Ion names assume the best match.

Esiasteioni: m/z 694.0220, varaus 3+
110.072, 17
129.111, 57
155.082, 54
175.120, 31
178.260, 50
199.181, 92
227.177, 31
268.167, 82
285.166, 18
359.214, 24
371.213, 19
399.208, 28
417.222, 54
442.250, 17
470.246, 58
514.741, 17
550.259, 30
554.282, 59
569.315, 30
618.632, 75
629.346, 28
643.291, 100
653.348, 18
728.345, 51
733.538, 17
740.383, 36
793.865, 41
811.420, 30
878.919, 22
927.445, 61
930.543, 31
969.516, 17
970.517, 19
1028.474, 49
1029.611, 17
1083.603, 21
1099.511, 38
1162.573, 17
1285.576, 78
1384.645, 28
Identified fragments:
ion	m/z
y1 +R	175.120
y4 +GAN	417.222
y5 +H	554.282
y6 +V	653.348
y7 +S	740.383
y8 +A	811.420
y10 +GC[+57.0215]	1028.474
y10 2+	514.741
y11 +A	1099.511
y11 2+	550.259
y13 +GE	1285.576
y13 2+	643.291
y14 +V	1384.645
y15 2+ +A	728.345
y16 2+ +M	793.865
y18 2+ +GL	878.919
y19 2+ +P	927.445
y19 3+	618.632
b2 +II	227.177
a2	199.181
internal PG	155.082
internal IPG	268.167
internal PGLM	399.208
internal PGLMA	470.246
internal PGLMAV	569.315
imm(H)	110.072
First choice: IIPGLMAVGEAGC[+57.0215]ASVHGANR (confidence 0.99)
Modifications: carbamidomethylation on C13
Elemental formula: C87H146N28O27S2
Calculated mass: 2079.0354 Da
Precursor error: +4.2 ppm
Share of listed intensity explained: 77%
Protein's organism: Rhizobium etli
Order not fixed by the main ion series: G4-L5, G9-E10, G12-C13, G18-N20

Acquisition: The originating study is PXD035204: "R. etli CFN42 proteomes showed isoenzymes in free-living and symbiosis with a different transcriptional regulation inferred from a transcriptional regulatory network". The sample originates from Rhizobium etli CFN 42. The sample: strain: CFN42; material: bacteroids from root nodules; setting: symbiosis with Phaseolus vulgaris; time: 18 days post-inoculation. The peptides result from digestion with trypsin. MS instrument: LTQ | fragmentation: HCD.